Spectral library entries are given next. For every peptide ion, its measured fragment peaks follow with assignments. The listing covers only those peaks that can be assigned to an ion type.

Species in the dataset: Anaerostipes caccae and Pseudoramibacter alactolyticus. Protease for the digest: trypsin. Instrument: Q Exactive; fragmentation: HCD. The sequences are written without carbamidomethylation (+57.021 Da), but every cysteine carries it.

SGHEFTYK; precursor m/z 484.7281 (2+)
74.061 12 immonium T
84.045 15 immonium E-H2O
84.081 76 immonium K-NH3
110.072 100 immonium H
117.066 12 a_2
120.081 10 immonium F
129.102 92 y_1-H2O
130.086 47 y_1-NH3
136.076 72 immonium Y
147.113 63 y_1
264.106 12 b_3-H2O
267.108 20 internal HE
282.120 31 b_3
310.176 15 y_2
411.164 12 b_4
412.701 60 y_6^2
441.209 12 y_7^2
641.262 21 b_6-H2O
659.275 13 b_6
687.338 18 y_5
822.328 13 b_7
P(correct): 99%